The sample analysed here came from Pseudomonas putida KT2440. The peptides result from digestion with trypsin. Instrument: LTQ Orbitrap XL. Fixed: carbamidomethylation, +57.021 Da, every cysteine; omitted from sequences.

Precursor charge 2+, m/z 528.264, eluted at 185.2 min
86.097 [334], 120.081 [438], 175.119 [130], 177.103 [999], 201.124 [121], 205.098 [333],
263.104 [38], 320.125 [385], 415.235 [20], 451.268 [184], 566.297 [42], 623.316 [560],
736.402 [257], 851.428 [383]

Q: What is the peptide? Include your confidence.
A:
1) GFDLGDYLR: 99%

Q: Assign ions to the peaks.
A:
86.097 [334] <immonium L/I>, 120.081 [438] <immonium F>, 175.119 [130] <y1>, 177.103 [999] <a2>, 201.124 [121] <unassigned>, 205.098 [333] <b2>,
263.104 [38] <int(FD)>, 320.125 [385] <b3>, 415.235 [20] <unassigned>, 451.268 [184] <y3>, 566.297 [42] <y4>, 623.316 [560] <y5>,
736.402 [257] <y6>, 851.428 [383] <y7>

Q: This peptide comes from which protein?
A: Ribonuclease 3 (rnc, Q88MY5), residues 86 to 94.